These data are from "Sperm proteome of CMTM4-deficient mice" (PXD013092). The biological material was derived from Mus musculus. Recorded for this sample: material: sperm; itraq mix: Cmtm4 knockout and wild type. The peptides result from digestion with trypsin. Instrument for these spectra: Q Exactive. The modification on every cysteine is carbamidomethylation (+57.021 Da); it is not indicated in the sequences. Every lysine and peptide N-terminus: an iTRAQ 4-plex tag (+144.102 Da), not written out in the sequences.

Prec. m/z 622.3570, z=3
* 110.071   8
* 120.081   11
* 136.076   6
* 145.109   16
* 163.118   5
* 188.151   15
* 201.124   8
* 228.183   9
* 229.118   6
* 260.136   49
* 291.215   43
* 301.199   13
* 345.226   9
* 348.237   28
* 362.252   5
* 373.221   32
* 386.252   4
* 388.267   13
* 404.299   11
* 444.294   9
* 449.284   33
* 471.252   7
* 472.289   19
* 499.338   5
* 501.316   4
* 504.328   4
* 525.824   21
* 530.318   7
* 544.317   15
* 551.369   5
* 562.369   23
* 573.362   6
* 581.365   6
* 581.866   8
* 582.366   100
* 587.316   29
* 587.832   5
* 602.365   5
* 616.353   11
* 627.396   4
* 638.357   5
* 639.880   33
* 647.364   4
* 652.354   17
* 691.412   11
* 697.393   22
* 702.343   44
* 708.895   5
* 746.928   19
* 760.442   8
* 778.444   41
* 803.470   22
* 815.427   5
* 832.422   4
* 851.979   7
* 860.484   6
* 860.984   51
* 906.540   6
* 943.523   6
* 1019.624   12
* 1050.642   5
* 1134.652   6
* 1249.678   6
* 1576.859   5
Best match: DLVDDLKSELTGK
Posterior probability: 0.99
Calculated monoisotopic mass: 1864.0519 Da; Explained intensity: 72%; Protein: Annexin A5 (Anxa5, P48036); Species: Mus musculus
Labelled peaks: 291.215 y1 +K, 348.237 y2 +G, 449.284 y3 +T, 562.369 y4 +L, 691.412 y5 +E, 778.444 y6 +S, 1050.642 y7 +K, 525.824 y7++, 582.366 y8++ +L, 639.880 y9++ +D, 697.393 y10++ +D, 746.928 y11++ +V, 803.470 y12++ +L, 260.136 b1 +D, 373.221 b2 +L, 472.289 b3 +V, 587.316 b4 +D, 702.343 b5 +D, 815.427 b6 +L, 544.317 b7++ +K, 587.832 b8++ +S, 652.354 b9++ +E, 708.895 b10++ +L, 573.362 y8-H2O++, 345.226 a2, 444.294 a3, 616.353 precursor-H2O+++, 201.124 internal DL-CO, 229.118 internal DL, 501.316 internal DLK, 602.365 internal LKSE, 145.109 whole tag